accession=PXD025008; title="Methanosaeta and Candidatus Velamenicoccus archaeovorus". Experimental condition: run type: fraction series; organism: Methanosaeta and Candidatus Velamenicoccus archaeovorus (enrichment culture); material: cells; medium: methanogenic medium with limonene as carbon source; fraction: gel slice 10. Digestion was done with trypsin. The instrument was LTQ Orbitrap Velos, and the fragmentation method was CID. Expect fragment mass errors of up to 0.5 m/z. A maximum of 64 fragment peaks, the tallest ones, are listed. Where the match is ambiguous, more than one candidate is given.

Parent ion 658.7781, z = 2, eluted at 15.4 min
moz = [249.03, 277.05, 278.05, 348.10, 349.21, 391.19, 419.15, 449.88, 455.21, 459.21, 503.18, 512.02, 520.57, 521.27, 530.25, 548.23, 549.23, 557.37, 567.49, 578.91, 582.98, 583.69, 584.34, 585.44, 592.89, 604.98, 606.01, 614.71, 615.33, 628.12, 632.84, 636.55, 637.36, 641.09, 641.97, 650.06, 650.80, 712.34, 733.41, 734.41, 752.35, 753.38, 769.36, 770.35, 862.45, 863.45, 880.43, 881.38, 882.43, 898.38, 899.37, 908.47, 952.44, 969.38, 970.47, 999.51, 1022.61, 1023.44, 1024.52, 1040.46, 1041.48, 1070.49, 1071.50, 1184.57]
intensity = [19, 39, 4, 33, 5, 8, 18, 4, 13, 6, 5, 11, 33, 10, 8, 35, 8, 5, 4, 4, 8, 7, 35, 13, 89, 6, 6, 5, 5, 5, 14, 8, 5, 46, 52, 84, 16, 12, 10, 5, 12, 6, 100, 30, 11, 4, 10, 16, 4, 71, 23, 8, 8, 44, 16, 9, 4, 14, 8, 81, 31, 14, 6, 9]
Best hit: FEAAEGQEHANN
Reliability: 0.99
Other candidates: none in contention
Formula: C54H77N17O22
Error: -1.0 ppm
Bond coverage: 10 of 11
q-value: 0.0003
Observed mass: 1315.542 Da
Marked peaks:
  249.03 a2
  277.05 b2
  348.10 b3
  391.19 a4
  419.15 b4
  449.88 y8(2+)
  455.21 y4
  520.57 y10(2+)
  530.25 b5-H2O
  548.23 b5
  549.23 b5 M+1
  584.34 y5
  592.89 b11(2+)
  650.06 precursor-H2O(2+)
  712.34 y6
  733.41 b7
  734.41 b7 M+1
  752.35 y7-NH3
  753.38 y7-NH3 M+1
  769.36 y7
  770.35 y7 M+1
  862.45 b8
  863.45 b8 M+1
  880.43 y8-H2O
  881.38 y8-NH3
  882.43 y8-NH3 M+1
  898.38 y8
  899.37 y8 M+1
  952.44 y9-NH3
  969.38 y9
  970.47 y9 M+1
  999.51 b9
  1023.44 y10-NH3
  1024.52 y10-NH3 M+1
  1040.46 y10
  1041.48 y10 M+1
  1070.49 b10
  1071.50 b10 M+1
  1184.57 b11